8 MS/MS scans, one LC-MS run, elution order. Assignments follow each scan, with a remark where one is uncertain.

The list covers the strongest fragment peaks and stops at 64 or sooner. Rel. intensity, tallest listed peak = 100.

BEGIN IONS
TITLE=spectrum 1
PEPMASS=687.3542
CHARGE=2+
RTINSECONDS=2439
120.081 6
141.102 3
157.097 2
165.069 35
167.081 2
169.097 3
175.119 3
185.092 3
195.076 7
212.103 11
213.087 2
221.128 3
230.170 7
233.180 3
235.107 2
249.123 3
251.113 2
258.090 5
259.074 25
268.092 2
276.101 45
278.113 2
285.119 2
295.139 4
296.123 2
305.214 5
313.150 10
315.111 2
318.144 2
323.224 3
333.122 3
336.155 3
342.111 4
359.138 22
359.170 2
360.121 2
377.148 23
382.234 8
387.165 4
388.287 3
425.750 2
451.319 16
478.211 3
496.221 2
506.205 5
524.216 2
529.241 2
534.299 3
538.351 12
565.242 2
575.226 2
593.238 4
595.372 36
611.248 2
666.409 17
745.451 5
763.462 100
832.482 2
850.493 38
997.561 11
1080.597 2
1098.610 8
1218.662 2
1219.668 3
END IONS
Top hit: M[+15.9949]QTFSPAGSK[+304.2071] [confident, 99%]
Mods: oxidation on M1 and a TMTpro tag on K10
Explained intensity: 81%
Bond coverage: 8 of 9
Ion assignments: 120.081 imm F | 141.102 int. PA-CO | 157.097 int. SP-CO | 167.081 int. SP-H2O | 169.097 int. PA | 185.092 int. SP | 212.103 b_2-CH4SO | 221.128 int. TF-CO | 235.107 int. FS | 249.123 int. TF | 258.090 b_2-H2O | 259.074 b_2-NH3 | 276.101 b_2 | 305.214 intact tag | 313.150 b_3-CH4SO | 318.144 int. TFS-H2O | 336.155 int. TFS | 359.138 b_3-H2O | 360.121 b_3-NH3 | 377.148 b_3 | 382.234 y_5²⁺ | 425.750 y_6²⁺ | 451.319 y_1 | 496.221 a_4 | 506.205 b_4-H2O | 524.216 b_4 | 538.351 y_2 | 593.238 b_5-H2O | 595.372 y_3 | 611.248 b_5 | 666.409 y_4 | 745.451 y_5-H2O | 763.462 y_5 | 832.482 y_6-H2O | 850.493 y_6 | 997.561 y_7 | 1080.597 y_8-H2O | 1098.610 y_8

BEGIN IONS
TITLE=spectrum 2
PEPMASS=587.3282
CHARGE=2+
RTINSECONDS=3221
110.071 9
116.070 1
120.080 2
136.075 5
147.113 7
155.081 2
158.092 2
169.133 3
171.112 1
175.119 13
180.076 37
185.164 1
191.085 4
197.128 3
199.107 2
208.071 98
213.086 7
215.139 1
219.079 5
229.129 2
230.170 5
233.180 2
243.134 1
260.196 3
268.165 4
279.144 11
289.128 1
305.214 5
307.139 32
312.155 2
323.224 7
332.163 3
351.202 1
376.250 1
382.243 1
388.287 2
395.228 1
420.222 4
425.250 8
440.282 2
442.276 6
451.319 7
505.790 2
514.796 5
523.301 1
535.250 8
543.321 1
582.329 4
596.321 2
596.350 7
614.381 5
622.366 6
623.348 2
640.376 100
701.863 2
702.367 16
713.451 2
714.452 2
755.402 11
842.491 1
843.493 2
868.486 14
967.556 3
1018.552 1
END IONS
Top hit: M[+15.9949]ALEVYK[+304.2071] [leaning, 70%]; anything else [doubtful, 30%]
Ion assignments: 136.075 imm Y | 155.081 b_2-CH4SO | 191.085 a_2 | 219.079 b_2 | 268.165 b_3-CH4SO | 305.214 intact tag | 332.163 b_3 | 451.319 y_1 | 614.381 y_2 | 713.451 y_3 | 842.491 y_4

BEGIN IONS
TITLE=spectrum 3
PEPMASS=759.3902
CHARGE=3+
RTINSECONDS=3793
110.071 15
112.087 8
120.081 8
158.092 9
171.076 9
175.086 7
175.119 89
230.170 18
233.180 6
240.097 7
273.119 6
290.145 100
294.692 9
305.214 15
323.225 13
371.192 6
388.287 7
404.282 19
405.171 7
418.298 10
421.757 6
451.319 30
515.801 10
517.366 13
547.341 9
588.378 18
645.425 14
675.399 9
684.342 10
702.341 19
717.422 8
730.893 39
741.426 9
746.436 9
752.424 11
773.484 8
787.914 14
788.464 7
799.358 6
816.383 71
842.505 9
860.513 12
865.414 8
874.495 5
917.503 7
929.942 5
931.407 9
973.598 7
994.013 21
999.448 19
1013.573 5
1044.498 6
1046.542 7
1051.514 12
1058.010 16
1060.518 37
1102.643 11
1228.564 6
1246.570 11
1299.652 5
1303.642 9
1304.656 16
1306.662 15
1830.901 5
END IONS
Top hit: [+304.2071]-IEQAQRW[+15.9949]IDNPTVDDR [fairly confident, 90%]
Mods: a TMTpro tag on the N-terminus and oxidation on W7
Explained intensity: 53%
Bond coverage: 13 of 15
Ion assignments: 112.087 imm R-NH3 | 158.092 y_1-NH3 | 175.119 y_1 | 273.119 y_2-NH3 | 290.145 y_2 | 305.214 intact tag | 405.171 y_3 | 418.298 b_1 | 515.801 b_6²⁺ | 547.341 b_2 | 675.399 b_3 | 702.341 y_6 | 730.893 b_9²⁺ | 746.436 b_4 | 787.914 b_10²⁺ | 799.358 y_7-NH3 | 816.383 y_7 | 865.414 y_14²⁺ | 874.495 b_5 | 929.942 y_15²⁺ | 931.407 y_8 | 994.013 b_14²⁺ | 1013.573 b_6-NH3 | 1044.498 y_9 | 1228.564 y_10-H2O | 1246.570 y_10

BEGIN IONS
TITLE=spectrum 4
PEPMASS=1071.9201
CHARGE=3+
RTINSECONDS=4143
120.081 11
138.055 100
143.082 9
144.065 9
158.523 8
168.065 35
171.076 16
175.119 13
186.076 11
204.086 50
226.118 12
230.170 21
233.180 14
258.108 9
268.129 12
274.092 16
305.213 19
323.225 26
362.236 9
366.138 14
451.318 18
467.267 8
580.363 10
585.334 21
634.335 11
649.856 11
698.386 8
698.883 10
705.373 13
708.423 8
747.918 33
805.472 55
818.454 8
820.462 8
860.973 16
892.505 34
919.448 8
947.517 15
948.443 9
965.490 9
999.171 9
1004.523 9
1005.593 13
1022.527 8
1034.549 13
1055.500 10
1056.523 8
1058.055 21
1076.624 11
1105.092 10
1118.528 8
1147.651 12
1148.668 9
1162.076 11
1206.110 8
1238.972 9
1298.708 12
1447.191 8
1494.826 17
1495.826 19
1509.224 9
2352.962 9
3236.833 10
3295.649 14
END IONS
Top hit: [+304.2071]-TDK[+304.2071]TDEPVPGASSATAALSPQEK[+304.2071] picked at isotope +1 [confident, 99%]
Mods: a TMTpro tag on the N-terminus, a TMTpro tag on K3 and a TMTpro tag on K23
Explained intensity: 33%
Bond coverage: 12 of 22
Ion assignments: 226.118 int. PGA | 305.213 intact tag | 451.318 y_1 | 580.363 y_2 | 585.334 b_5²⁺ | 649.856 b_6²⁺ | 698.386 b_7²⁺ | 698.883 b_7²⁺ isotope | 708.423 y_3 | 747.918 b_8²⁺ | 805.472 y_4 | 892.505 y_5 | 1005.593 y_6 | 1076.624 y_7 | 1147.651 y_8 | 1298.708 b_6 | 1494.826 b_8 | 1495.826 b_8 isotope

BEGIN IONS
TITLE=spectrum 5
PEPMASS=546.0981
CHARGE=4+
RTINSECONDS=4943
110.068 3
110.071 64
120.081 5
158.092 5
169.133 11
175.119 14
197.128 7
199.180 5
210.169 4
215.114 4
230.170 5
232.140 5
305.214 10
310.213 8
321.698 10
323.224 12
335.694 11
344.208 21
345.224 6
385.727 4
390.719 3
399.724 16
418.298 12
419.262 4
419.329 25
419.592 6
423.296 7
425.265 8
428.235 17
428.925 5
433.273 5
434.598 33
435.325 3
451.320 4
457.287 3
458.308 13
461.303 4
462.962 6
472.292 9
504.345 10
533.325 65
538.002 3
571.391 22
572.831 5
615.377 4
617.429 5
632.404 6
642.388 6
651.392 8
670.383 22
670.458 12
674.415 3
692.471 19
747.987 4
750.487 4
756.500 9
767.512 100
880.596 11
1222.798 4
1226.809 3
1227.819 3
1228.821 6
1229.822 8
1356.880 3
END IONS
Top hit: no peptide assigned

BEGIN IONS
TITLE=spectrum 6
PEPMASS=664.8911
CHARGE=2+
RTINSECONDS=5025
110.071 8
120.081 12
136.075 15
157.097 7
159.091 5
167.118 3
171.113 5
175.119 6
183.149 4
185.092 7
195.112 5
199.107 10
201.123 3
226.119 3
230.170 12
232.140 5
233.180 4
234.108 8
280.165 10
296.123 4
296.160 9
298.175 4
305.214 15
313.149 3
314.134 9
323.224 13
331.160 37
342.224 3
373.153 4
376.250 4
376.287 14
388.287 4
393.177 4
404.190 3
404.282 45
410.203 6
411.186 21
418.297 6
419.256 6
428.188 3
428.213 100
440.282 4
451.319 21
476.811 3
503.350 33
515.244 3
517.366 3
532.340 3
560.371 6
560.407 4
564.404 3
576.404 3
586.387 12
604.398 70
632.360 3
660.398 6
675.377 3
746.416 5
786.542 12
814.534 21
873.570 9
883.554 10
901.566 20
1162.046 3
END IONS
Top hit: [+304.2071]-VVTPLSPPTN [confident, 99%]
Mods: a TMTpro tag on the N-terminus
Explained intensity: 73%
Bond coverage: 7 of 9
Ion assignments: 157.097 int. SP-CO | 167.118 int. PP-CO | 171.113 int. TP-CO | 185.092 int. SP | 195.112 int. PP | 199.107 int. TP | 201.123 int. VT | 234.108 y_2 | 280.165 int. VTP-H2O | 296.160 int. PPT | 298.175 int. VTP | 305.214 intact tag | 313.149 y_3-H2O | 314.134 y_3-NH3 | 331.160 y_3 | 376.287 a_1 | 404.282 b_1 | 410.203 y_4-H2O | 411.186 y_4-NH3 | 428.213 y_4 | 503.350 b_2 | 515.244 y_5 | 576.404 a_3 | 586.387 b_3-H2O | 604.398 b_3 | 786.542 a_5 | 814.534 b_5 | 873.570 a_6 | 883.554 b_6-H2O | 901.566 b_6

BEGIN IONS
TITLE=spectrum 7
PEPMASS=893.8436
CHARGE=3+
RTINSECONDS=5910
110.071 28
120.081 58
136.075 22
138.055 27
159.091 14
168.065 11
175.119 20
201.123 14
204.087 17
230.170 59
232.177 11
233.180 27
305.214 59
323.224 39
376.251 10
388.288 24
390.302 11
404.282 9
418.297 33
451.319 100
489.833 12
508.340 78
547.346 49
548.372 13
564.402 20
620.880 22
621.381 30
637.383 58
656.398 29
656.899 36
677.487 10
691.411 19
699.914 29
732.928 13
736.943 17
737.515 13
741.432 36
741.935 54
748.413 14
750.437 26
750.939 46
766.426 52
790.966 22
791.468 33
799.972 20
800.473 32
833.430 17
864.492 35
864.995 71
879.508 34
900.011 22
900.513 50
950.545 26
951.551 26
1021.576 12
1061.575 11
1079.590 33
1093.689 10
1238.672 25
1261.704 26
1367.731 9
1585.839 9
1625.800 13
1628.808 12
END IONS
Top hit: [+304.2071]-K[+304.2071]LQDFASTVEALEEGK[+304.2071] picked at isotope +2 [confident, 99%]
Mods: a TMTpro tag on the N-terminus, a TMTpro tag on K1 and a TMTpro tag on K16
Explained intensity: 70%
Bond coverage: 14 of 15
Ion assignments: 120.081 imm F | 201.123 int. TV | 305.214 intact tag | 451.319 y_1 | 489.833 b_3²⁺ | 508.340 y_2 | 547.346 b_4²⁺ | 620.880 b_5²⁺ | 621.381 b_5²⁺ isotope | 637.383 y_3 | 656.398 b_6²⁺ | 656.899 b_6²⁺ isotope | 699.914 b_7²⁺ | 737.515 b_1 | 741.432 b_8-H2O²⁺ | 741.935 b_8-H2O²⁺ isotope | 748.413 y_4-H2O | 750.437 b_8²⁺ | 750.939 b_8²⁺ isotope | 766.426 y_4 | 790.966 b_9-H2O²⁺ | 791.468 b_9-H2O²⁺ isotope | 799.972 b_9²⁺ | 800.473 b_9²⁺ isotope | 864.492 b_10²⁺ | 864.995 b_10²⁺ isotope | 879.508 y_5 | 900.011 b_11²⁺ | 900.513 b_11²⁺ isotope | 950.545 y_6 | 951.551 y_6 isotope | 1061.575 y_7-H2O | 1079.590 y_7 | 1093.689 b_4 | 1261.704 y_9-H2O

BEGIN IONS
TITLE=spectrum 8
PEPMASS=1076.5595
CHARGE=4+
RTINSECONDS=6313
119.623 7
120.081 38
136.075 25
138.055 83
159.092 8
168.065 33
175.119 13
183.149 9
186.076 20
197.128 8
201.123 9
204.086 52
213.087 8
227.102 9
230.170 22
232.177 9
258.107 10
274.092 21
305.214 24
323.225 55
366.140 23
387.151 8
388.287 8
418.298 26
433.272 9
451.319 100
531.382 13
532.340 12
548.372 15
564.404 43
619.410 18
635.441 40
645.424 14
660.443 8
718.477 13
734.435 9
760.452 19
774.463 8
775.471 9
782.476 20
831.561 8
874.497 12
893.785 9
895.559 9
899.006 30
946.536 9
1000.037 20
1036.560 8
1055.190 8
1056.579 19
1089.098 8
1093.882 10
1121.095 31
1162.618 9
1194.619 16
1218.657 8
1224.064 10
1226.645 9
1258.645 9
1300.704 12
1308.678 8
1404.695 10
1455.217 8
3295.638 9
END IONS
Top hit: [+304.2071]-QVLDNLTM[+31.9898]EK[+304.2071]SDLEMQYETLQEELM[+15.9949]ALK[+304.2071] [tentative, 50%]; [+304.2071]-QVLDNLTMEK[+304.2071]SDLEM[+31.9898]QYETLQEELM[+15.9949]ALK[+304.2071] [doubtful, 35%]; anything else [doubtful, 15%]
Too few site-determining ions to place the modification firmly.
Ion assignments (first sequence): 136.075 imm Y | 305.214 intact tag | 387.151 int. QEE | 433.272 b_1 | 451.319 y_1 | 532.340 b_2 | 564.404 y_2 | 635.441 y_3 | 645.424 b_3 | 718.477 y_4-CH4SO | 760.452 b_4 | 782.476 y_4 | 831.561 y_5-CH4SO | 874.497 b_5 | 895.559 y_5 | 1194.619 b_15²⁺ | 1258.645 b_16²⁺ | 1404.695 b_18²⁺ | 1455.217 b_19²⁺

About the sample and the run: The sample derives from Homo sapiens. Protease used: trypsin. The instrument in this experiment was Orbitrap Exploris 480; ions were fragmented by HCD.